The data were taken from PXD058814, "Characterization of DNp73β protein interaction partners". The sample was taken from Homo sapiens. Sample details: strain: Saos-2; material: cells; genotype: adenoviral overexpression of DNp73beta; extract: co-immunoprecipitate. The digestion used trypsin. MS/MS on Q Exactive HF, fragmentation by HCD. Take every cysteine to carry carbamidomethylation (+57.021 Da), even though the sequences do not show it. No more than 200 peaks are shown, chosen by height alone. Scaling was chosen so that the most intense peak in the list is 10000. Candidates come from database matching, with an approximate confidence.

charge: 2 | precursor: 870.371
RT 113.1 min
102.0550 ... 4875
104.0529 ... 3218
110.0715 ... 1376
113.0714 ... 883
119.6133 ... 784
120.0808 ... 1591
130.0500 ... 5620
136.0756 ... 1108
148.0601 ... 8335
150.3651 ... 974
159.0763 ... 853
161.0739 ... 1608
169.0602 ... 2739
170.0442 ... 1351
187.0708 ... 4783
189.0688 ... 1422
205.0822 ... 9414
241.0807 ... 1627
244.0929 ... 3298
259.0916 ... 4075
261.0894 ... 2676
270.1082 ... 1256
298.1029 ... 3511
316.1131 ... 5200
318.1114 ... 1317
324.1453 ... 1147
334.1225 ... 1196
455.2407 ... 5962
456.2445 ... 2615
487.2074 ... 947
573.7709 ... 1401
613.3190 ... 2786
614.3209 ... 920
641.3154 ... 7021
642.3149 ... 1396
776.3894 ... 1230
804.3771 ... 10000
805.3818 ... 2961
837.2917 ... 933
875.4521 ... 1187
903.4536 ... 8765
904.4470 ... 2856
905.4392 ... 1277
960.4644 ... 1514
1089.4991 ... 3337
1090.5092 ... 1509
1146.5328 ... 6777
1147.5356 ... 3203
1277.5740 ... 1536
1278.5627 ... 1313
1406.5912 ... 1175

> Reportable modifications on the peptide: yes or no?
No, there is none to report.

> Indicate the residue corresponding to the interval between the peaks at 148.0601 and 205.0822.
The gap amounts to 57.0221; the matching residue is glycine (G) at residue mass 57.0215.

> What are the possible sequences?
AFVHWYVGEGMEEGE [very high]

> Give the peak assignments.
y1 at 148.0601; y2 at 205.0822; y3 at 334.1225; y8 at 837.2917; b4 at 455.2407; b5 at 641.3154; b6 at 804.3771; b7 at 903.4536; b8 at 960.4644; b9 at 1089.4991; b10 at 1146.5328; b10 2+ at 573.7709; b11 at 1277.5740; b12 at 1406.5912; y1-H2O at 130.0500; y2-H2O at 187.0708; y3-H2O at 316.1131; a5 at 613.3190; a6 at 776.3894; a7 at 875.4521; internal-GM-CO at 161.0739; internal-GM at 189.0688; internal-EE-H2O at 241.0807; internal-GEG at 244.0929; internal-EE at 259.0916; internal-ME at 261.0894; internal-EGM at 318.1114; internal-HW at 324.1453; internal-HWY at 487.2074; imm(E) at 102.0550; imm(M) at 104.0529; imm(H) at 110.0715; imm(F) at 120.0808; imm(Y) at 136.0756; b4 13C at 456.2445; a5 13C at 614.3209; b5 13C at 642.3149; b6 13C at 805.3818; b9 13C at 1090.5092; b10 13C at 1147.5356

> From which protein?
Tubulin alpha-1A chain (TUBA1A, Q71U36), residues 403 to 417; it is shared, with other genes numbering 6.